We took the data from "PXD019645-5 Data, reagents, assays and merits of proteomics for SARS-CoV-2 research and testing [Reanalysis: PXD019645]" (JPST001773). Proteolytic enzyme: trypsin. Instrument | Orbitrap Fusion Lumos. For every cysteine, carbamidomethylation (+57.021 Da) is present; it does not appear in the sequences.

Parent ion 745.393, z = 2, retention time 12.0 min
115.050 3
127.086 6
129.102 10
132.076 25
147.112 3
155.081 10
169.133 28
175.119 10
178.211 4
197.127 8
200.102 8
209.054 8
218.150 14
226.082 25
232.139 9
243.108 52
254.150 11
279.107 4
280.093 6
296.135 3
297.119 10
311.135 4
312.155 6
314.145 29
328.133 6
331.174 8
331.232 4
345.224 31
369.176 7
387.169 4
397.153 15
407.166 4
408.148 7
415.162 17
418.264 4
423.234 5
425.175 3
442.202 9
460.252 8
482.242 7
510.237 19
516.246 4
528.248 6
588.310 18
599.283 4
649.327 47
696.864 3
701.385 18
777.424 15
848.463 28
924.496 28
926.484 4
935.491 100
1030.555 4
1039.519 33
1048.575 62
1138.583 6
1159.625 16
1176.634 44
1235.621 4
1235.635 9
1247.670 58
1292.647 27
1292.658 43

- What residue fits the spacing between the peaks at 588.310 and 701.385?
  Between the peaks lies a gap of 113.075, matching leucine or isoleucine (L/I), for which the residue mass is 113.084.

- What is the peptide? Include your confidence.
  NQAQISFIQDIGR
Match confidence: 99%
Alternatives: -

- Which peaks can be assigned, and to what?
  - y_1, 175.119
- y_2, 232.139
- y_3, 345.224
- y_4, 460.252
- y_5, 588.310
- y_6, 701.385
- y_7, 848.463
- y_8, 935.491
- y_9, 1048.575
- y_10, 1176.634
- y_11, 1247.670
- b_2, 243.108
- b_3, 314.145
- b_4, 442.202
- y_9-H2O, 1030.555
- b_2-NH3, 226.082
- b_3-H2O, 296.135
- b_3-NH3, 297.119
- b_4-NH3, 425.175
- internal QA, 200.102

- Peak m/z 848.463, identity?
  m/z 848.463 is labelled y_7, which refers to the last 7 residues (FIQDIGR), charge 1+.

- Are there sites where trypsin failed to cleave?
  It has none.

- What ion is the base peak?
  The ion y_8 accounts for m/z 935.491: the last 8 residues (SFIQDIGR), charge 1+.

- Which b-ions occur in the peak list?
  b2, b3 and b4.